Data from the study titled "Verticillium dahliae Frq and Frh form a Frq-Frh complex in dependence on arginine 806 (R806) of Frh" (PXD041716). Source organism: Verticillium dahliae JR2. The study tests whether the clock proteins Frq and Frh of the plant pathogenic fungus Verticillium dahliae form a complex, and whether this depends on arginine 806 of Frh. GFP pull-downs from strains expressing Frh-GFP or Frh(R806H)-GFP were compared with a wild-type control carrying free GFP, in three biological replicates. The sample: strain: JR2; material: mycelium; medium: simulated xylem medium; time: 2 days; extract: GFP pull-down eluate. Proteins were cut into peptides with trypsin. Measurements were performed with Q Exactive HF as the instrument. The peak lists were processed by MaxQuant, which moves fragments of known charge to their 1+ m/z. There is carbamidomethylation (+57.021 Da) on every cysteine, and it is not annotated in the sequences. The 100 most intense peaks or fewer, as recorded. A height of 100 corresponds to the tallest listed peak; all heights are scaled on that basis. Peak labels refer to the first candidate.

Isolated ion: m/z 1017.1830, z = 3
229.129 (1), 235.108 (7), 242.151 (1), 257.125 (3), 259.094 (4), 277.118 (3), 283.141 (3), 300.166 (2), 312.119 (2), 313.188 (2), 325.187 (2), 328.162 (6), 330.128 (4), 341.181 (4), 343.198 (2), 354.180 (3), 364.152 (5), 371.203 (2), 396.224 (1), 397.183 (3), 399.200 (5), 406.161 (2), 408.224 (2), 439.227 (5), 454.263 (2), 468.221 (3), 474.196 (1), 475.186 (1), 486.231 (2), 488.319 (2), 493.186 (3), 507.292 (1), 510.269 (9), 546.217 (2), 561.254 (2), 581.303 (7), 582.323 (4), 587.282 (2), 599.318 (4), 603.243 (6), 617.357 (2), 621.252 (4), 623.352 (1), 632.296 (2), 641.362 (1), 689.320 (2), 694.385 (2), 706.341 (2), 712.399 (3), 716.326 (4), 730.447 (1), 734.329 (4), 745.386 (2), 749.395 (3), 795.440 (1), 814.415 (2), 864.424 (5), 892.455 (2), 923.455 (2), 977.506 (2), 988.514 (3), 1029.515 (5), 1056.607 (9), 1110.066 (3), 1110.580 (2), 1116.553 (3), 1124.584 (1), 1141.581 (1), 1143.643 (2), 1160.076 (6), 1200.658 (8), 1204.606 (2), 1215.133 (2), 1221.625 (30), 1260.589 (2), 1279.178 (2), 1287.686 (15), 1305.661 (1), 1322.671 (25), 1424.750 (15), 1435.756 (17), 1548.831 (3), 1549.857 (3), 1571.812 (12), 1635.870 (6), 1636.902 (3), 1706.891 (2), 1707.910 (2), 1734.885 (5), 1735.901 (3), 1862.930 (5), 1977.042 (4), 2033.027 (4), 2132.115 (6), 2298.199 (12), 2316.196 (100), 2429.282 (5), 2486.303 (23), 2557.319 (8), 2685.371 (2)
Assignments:
mz,ion
488.319,y4
617.357,y5
730.447,y6
1056.607,y9
1143.643,y10
1200.658,y11
1287.686,y12
1424.750,y13
1571.812,y14
1734.885,y15
1862.930,y16
988.514,y17++
2132.115,y19
1110.066,y20++
2316.196,y21
2429.282,y22
1215.133,y22++
2486.303,y23
2557.319,y24
1279.178,y24++
235.108,b2
364.152,b3
493.186,b4
621.252,b6
734.329,b7
923.455,y16-NH3++
2298.199,y21-H2O
475.186,b4-H2O
546.217,b5-H2O
603.243,b6-H2O
716.326,b7-H2O
706.341,a7
242.151,LQ internal
259.094,EE internal
277.118,FE internal
312.119,EEA-H2O internal
325.187,TQI-H2O internal
330.128,EEA internal
341.181,PSGV internal
343.198,TQI internal
406.161,FEE internal
454.263,PSGVL internal
582.323,PSGVLQ internal
1735.901,y15 iso1
Peptide matches:
* SFEEAGLPSGVLQYFHSGSPTQIETIVR	0.99
Modifications: none | Chemical formula: C137H209N35O44 | Precursor error: +2.6 ppm | Bond coverage: 20 of 27 | Measured neutral mass: 3048.527 Da | Order not shown by the fragments: S1-F2, G10-V11, P20-Q22, T25-R28